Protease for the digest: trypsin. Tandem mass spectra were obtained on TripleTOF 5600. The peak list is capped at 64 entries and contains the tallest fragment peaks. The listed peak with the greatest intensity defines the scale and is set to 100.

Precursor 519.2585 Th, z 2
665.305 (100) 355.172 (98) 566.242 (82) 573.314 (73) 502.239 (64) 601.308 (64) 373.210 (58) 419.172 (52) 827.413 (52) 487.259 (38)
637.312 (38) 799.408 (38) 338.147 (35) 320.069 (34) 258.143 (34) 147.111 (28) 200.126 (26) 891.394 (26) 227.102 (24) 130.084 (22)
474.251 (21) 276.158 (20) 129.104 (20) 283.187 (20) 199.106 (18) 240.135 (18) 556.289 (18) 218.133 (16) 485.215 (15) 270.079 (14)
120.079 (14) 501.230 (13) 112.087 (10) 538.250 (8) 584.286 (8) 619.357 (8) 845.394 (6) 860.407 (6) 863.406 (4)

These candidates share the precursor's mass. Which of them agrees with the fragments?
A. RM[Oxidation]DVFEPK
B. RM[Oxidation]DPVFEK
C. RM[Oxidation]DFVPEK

C, that is, RM[Oxidation]DFVPEK. For the b and y ions, the match counts are 6 for A, 5 for B and 8 for C.

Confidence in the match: very high
Peak annotations: 147.111 is y1, 276.158 is y2, 373.210 is y3, 619.357 is y5, 419.172 is b3, 566.242 is b4, 665.305 is b5, 891.394 is b7, 129.104 is y1-H2O, 130.084 is y1-NH3, 258.143 is y2-H2O, 863.406 is y7-H2O, 355.172 is b3-CH4SO, 601.308 is b5-CH4SO, 827.413 is b7-CH4SO, 538.250 is a4, 637.312 is a5, 487.259 is parent-CH4SO++, 112.087 is imm R-NH3, 120.079 is imm F